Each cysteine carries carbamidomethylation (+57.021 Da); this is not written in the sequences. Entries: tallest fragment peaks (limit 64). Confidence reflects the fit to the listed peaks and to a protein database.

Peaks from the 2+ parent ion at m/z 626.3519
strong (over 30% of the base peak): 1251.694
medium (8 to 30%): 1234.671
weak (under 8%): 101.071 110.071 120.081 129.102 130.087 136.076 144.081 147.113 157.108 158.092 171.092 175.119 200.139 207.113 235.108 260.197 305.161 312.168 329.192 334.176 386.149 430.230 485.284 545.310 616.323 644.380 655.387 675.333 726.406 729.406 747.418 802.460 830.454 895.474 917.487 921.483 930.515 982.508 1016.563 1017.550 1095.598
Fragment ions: y1 at 175.12, y8 at 982.51, y9 at 1095.60, b6 at 655.39, b7 at 802.46, b8 at 930.52, y1-H2O at 157.11, y1-NH3 at 158.09, y2-NH3 at 305.16, precursor at 1251.69, immonium Q at 101.07, immonium F at 120.08
Proposed peptide: RLASNLFQFR
Confidence in the match: good
PTMs: none
Theoretical neutral mass: 1250.6884 Da
Precursor mass error: +0.7 ppm
Matched intensity: 58%
Measured neutral mass: 1250.689 Da

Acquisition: The proteins were cleaved with trypsin. Peaks come from MaxQuant's processed lists, in which most multiply charged fragments are given as 1+.